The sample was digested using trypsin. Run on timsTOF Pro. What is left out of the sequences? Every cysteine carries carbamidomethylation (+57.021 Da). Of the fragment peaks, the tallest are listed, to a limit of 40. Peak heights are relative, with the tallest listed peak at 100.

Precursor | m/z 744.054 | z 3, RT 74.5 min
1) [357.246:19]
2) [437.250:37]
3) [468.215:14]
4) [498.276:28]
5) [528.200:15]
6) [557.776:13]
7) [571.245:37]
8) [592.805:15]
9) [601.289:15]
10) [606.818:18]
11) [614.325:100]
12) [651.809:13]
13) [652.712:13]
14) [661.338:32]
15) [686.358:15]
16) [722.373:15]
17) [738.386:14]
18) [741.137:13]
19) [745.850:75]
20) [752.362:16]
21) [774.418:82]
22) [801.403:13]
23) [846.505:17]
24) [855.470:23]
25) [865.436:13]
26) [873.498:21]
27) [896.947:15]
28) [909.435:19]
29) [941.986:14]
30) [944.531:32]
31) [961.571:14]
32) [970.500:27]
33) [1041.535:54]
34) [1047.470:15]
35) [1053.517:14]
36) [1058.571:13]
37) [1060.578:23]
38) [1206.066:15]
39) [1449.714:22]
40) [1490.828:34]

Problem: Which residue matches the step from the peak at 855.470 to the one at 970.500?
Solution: A difference of 115.030 is observed; it matches aspartate (D), residue mass 115.027.

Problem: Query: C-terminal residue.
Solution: Lysine, written K.

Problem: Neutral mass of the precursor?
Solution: M = (m/z − 1.00728) × 3 = 2229.140 Da.

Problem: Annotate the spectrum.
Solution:
357.246	y3 +PLK
614.325	y5 +PC
855.470	y7 +LQ
970.500	y8 +D
1041.535	y9 +A
498.276	b4
661.338	b5 +Y
774.418	b6 +L
873.498	b7 +V
437.250	b7 2+
944.531	b8 +A
1058.571	b9 +N
738.386	precursor-NH3 3+

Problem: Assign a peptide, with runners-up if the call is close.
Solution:
- RNNLYLVANMADLQPCPLK [99%]

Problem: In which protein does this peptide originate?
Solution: Biotinidase (LOC116066871, A0A8C9ZR97, Sander lucioperca), residues 134 to 152.

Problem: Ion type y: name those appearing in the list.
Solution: y3, y5, y7, y8 and y9.